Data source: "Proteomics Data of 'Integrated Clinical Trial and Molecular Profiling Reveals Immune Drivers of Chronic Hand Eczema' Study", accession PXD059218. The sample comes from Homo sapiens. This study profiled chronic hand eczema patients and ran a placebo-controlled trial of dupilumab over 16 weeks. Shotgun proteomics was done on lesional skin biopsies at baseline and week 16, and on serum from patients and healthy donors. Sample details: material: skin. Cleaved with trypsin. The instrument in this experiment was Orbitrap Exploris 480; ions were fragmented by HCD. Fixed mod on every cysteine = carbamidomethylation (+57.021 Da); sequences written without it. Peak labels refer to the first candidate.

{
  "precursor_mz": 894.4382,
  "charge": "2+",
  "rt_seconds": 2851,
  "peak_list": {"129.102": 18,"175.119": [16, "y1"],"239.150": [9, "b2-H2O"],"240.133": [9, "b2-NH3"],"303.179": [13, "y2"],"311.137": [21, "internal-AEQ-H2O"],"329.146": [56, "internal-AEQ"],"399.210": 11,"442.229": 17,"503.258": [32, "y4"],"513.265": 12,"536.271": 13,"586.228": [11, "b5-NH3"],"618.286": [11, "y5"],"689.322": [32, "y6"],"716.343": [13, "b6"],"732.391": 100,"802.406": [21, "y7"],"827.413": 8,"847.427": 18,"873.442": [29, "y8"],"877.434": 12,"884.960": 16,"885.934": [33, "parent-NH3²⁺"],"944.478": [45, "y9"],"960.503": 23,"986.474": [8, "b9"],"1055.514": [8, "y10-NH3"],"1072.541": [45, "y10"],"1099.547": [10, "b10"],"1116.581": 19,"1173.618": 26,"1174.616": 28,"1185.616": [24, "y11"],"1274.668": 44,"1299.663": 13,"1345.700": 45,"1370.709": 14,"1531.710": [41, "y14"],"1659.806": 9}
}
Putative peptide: KQCAN[Deamidated]LQAAIADAEQR
Match confidence: tentative
Close rivals: KQ[Deamidated]CANLQAAIADAEQR [doubtful]
Measured neutral mass: 1786.862 Da